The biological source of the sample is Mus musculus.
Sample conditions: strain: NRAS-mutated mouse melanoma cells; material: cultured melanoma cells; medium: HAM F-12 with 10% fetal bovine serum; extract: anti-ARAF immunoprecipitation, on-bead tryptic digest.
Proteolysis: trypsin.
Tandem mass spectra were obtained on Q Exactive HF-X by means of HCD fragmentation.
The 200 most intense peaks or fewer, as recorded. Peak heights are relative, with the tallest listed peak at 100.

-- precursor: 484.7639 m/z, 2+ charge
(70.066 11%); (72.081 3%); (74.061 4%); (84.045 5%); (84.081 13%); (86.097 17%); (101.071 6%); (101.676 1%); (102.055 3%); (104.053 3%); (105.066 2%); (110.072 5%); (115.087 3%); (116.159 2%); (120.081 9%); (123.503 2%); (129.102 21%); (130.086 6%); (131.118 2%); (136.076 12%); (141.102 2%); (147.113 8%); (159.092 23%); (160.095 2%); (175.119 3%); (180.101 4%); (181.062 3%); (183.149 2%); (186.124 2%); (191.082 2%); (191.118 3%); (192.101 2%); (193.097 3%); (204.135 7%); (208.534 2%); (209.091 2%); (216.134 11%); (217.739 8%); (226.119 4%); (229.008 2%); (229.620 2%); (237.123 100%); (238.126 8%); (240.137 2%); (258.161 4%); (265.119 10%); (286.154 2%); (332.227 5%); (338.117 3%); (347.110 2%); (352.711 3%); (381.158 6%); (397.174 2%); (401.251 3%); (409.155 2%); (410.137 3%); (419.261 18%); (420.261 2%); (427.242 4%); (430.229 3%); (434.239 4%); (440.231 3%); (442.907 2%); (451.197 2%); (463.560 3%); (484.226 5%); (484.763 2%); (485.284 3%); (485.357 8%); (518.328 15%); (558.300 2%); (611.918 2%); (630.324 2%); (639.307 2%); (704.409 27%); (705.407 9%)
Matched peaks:
y1 +K 147.11
y2 +G 204.14
y3 +K 332.23
y4 +S 419.26
y5 +V 518.33
y6 +W 704.41
y6²⁺ 352.71
y7²⁺ +Y 434.24
b2 +TY 265.12
b3 +W 451.20
y1-H2O 129.10
y1-NH3 130.09
y2-H2O 186.12
y4-H2O 401.25
a1 74.06
a2 237.12
precursor²⁺ 484.76
internal SK 216.13
internal WV-CO 258.16
internal WV 286.15
immonium V 72.08
immonium K-NH3 84.08
immonium Y 136.08
immonium W 159.09
immonium W M+1 160.10
a2 M+1 238.13
y4 M+1 420.26
y6 M+1 705.41
Leading candidate: TYWVSKGK
Match confidence: confident
Modified residues: none | Chemical formula: C46H69N11O12 | Calculated monoisotopic mass: 967.5127 Da | Mass error: +0.5 ppm | Intensity explained: 66% | Backbone bonds with an ion: 7 of 7 | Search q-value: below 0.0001 | Source protein: Phenylalanine--tRNA ligase alpha subunit (Farsa, Q8C0C7) | Residues: 172-179 | Species: Mus musculus | Observed mass: 967.513 Da